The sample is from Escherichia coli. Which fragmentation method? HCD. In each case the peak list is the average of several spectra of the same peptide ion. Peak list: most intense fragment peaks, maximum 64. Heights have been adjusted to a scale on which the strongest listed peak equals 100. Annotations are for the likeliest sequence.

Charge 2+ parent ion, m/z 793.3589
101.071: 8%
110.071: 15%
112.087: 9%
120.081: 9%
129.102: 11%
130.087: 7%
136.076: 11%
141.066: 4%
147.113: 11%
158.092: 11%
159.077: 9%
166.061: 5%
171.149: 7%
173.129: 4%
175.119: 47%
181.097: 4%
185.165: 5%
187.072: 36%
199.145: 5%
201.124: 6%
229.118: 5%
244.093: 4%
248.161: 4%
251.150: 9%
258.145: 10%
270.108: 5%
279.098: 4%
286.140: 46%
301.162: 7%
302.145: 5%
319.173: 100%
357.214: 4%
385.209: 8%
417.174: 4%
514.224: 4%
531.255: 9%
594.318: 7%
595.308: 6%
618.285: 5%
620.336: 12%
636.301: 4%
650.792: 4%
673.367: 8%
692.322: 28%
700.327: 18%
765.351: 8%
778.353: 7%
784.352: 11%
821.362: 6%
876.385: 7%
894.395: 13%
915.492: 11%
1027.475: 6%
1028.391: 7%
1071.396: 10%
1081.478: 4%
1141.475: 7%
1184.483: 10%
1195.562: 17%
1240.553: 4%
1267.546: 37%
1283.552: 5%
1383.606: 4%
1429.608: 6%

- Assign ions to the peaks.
  175.119 [y1] | 319.173 [y3] | 531.255 [y5] | 618.285 [y6] | 765.351 [y7] | 894.395 [y8] | 650.792 [y12^2] | 700.327 [y13^2] | 187.072 [b2] | 286.140 [b3] | 385.209 [b4] | 692.322 [b7] | 821.362 [b8] | 1267.546 [b12] | 158.092 [y1-NH3] | 301.162 [y3-H2O] | 302.145 [y3-NH3] | 417.174 [y4-NH3] | 514.224 [y5-NH3] | 876.385 [y8-H2O] | 1071.396 [y10-NH3] | 1184.483 [y11-NH3] | 1283.552 [y12-NH3] | 159.077 [a2] | 258.145 [a3] | 357.214 [a4] | 784.352 [precursor-H2O^2] | 171.149 [int(VV-CO)] | 199.145 [int(VV)] | 201.124 [int(EV-CO)] | 229.118 [int(EV)] | 270.108 [int(PDG)] | 112.087 [imm. R-NH3] | 120.081 [imm. F]

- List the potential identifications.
  1) GEVVLGDEFSPDGSR and a sodium ion in place of a proton (+21.982 Da), position not fixed by the fragments: 99%

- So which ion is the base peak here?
  The ion at m/z 319.173 is y3, corresponding to the last 3 residues (GSR), charge 1+.

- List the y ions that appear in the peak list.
  y1, y3, y5, y6, y7, y8, y12 and y13.

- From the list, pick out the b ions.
  b2, b3, b4, b7, b8 and b12.

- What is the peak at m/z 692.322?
  At m/z 692.322: b7, corresponding to the first 7 residues (GEVVLGD), charge 1+.